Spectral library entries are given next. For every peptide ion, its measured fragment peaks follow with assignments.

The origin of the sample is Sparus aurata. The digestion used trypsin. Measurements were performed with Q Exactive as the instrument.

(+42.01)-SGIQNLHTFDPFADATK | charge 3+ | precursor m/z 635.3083
136.075	100	?
143.117	72	?
147.112	58	y_1
157.060	16	?
159.091	23	?
169.060	16	b_2-H2O
169.133	18	?
171.112	18	?
173.128	52	?
175.118	41	?
183.148	18	?
185.055	13	?
185.164	13	?
195.087	18	?
197.128	13	?
199.180	26	?
200.139	23	?
201.122	28	?
202.081	75	?
226.154	16	?
227.174	15	?
228.133	16	?
243.108	15	?
244.092	13	?
244.164	74	?
248.159	20	y_2
251.149	15	?
254.149	16	?
270.144	17	?
272.159	28	a_3
278.112	18	?
300.154	17	b_3
319.196	22	y_3
341.217	26	?
375.194	14	y_7 2+
431.190	21	internal DPFA
434.223	13	y_4
502.229	15	internal PFADA
505.260	24	y_5
616.289	13	y_11-H2O 2+
625.292	14	y_11 2+
627.342	19	?
642.846	14	?
643.349	18	?
668.860	13	?
692.382	20	?
703.877	21	?
704.379	47	?
736.378	17	?
748.361	13	?
749.379	85	y_7
761.396	20	?
761.892	54	?
785.372	13	?
793.887	51	y_14-H2O 2+
794.382	55	y_14-H2O 2+ iso1
818.430	18	?
839.368	24	?
850.436	16	?
864.405	16	y_8
917.462	20	?
928.557	15	?
1011.473	18	y_9
1112.520	23	y_10
Assignment confidence: near certain, 99%

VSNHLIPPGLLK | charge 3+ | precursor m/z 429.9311
98.984	9	?
102.055	4	?
104.053	16	?
110.071	28	immonium H
120.081	24	?
128.107	5	?
129.102	48	y_1-H2O
130.086	28	y_1-NH3
136.075	17	?
143.118	15	?
147.112	46	y_1
155.081	12	?
171.112	8	?
173.128	100	?
175.119	10	?
187.107	5	b_2
187.144	5	y_3 2+
199.180	5	?
200.139	4	?
201.123	14	?
215.138	4	?
217.136	6	?
218.149	41	?
251.150	7	?
252.108	6	?
260.196	13	y_2
262.152	12	?
268.165	24	internal PGL
312.707	23	y_6 2+
318.694	15	?
321.130	7	internal SNH-H2O
333.189	7	?
337.223	6	?
339.140	20	internal SNH
353.253	9	?
359.027	10	?
365.192	4	internal NHL
365.217	12	internal IPPG
381.248	6	internal PGLL
410.214	14	a_4
438.209	17	b_4
446.271	16	?
450.306	7	?
452.224	22	internal SNHL
458.266	5	?
478.303	11	internal PPGLL
494.319	5	y_9 2+
496.312	10	?
506.271	7	?
523.298	14	a_5
527.354	35	y_5
544.289	20	?
551.293	31	b_5
559.356	15	?
565.308	12	?
606.396	7	?
624.406	68	y_6
656.333	5	?
664.375	12	b_6
690.395	12	?
698.381	10	?
737.490	10	y_7
870.429	38	?
941.466	5	?
Assignment confidence: near certain, 99%